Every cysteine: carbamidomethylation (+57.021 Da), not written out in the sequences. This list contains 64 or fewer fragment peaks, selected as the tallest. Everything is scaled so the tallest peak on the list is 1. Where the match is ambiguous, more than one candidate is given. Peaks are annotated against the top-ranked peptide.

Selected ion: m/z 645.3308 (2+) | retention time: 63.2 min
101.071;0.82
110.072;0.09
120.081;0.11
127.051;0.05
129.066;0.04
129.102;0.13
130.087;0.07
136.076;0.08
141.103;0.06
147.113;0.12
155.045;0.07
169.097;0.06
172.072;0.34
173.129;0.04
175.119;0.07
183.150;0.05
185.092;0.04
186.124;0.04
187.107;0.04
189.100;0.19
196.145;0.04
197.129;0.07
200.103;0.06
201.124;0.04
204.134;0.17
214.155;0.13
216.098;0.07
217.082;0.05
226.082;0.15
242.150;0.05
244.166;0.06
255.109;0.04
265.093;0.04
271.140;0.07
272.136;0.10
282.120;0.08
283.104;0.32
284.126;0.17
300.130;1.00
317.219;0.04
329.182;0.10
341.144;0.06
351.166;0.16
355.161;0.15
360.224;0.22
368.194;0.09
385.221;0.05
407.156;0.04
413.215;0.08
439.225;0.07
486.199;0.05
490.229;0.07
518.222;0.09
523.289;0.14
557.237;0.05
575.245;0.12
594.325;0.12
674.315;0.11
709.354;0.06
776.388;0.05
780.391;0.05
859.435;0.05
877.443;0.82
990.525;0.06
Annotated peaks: y1 +K 147.113, y2 +G 204.134, y4 +GV 360.224, y5 +Y 523.289, y6 +A 594.325, y7 +D 709.354, y8 +A 780.391, y9 +P 877.443, y9(2+) 439.225, y10 +I 990.525, b2 +GN 172.072, b3 +Q 300.130, b4 +I 413.215, y1-H2O 129.102, y1-NH3 130.087, y2-H2O 186.124, y2-NH3 187.107, y9-H2O 859.435, b2-NH3 155.045, b3-H2O 282.120, b3-NH3 283.104, a3 272.136, a4 385.221, int. PA-CO 141.103, int. PA 169.097, int. QI-CO 214.155, int. QI 242.150, int. PAD 284.126, int. PADA 355.161, int. DAYG 407.156, int. PADAY 518.222, int. PADAYG 575.245, Q immonium 101.071, Y immonium 136.076
ID: GNQIPADAYGVGK
Reliability: near certain, 99%
Mods: none
Chemical formula: C56H88N16O19
Precursor mass error: +4.6 ppm
Intensity explained: 73%
Backbone bonds with an ion: 10 of 12
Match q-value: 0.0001
From protein: Neuroglian (sax-7, Q53U87)
Measured neutral mass: 1288.647 Da

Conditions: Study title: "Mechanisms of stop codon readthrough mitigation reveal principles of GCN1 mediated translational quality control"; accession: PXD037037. Organisms in this study: Caenorhabditis elegans and Homo sapiens. Cleavage enzyme: trypsin. These are HCD spectra acquired on Q Exactive HF.